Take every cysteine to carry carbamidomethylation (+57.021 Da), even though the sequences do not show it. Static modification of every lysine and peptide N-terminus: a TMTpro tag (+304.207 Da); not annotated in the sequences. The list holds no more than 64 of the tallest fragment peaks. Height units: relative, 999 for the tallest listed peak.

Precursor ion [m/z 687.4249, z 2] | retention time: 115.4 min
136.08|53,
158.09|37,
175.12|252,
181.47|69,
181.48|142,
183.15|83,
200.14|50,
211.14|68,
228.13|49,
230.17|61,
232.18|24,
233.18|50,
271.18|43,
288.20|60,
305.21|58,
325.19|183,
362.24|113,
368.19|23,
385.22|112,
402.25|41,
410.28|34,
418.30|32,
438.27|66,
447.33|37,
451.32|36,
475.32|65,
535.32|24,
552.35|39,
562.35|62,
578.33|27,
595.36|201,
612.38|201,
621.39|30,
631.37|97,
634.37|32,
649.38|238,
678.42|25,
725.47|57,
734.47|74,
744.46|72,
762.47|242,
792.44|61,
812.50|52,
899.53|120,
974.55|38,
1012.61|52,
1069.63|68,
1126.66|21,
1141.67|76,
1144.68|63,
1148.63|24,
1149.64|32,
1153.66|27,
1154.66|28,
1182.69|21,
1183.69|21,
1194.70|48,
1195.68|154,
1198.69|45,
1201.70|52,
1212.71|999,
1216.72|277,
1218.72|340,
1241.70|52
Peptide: GISSIPINLR (confidence 99%)
Elemental formula: C55[13C]7H109N15[15N]2O17 | Monoisotopic mass: 1372.8363 Da | Error: -0.8 ppm | Intensity explained: 44% | Measured neutral mass: 1372.835 Da
Fragment annotation: y1-17 = 158.09, y1 = 175.12, y2-17 = 271.18, y2 = 288.20, intact tag = 305.21, int(PIN) = 325.19, b1 = 362.24, y3-17 = 385.22, y3 = 402.25, int(IPIN) = 438.27, a2 = 447.33, b2 = 475.32, b3 = 562.35, y5-17 = 595.36, y5 = 612.38, a4 = 621.39, b4-18 = 631.37, b4 = 649.38, precursor-18(2+) = 678.42, y6 = 725.47, a5 = 734.47, b5-18 = 744.46, b5 = 762.47, y7 = 812.50, y8 = 899.53, y9 = 1012.61, b9-17 = 1182.69, b9-17 13C = 1183.69

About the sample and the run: The study covers Homo sapiens and Mus musculus. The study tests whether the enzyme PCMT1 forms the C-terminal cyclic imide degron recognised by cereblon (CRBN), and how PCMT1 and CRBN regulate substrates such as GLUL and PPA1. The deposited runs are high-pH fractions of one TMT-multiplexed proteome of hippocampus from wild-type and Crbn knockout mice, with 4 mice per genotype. The sample: run type: fraction series; material: hippocampus; tmt channels: wild type and Crbn knockout mice (4 each); fraction: 4. Proteolytic enzyme: trypsin. The instrument in this experiment was Orbitrap Eclipse; ions were fragmented by HCD.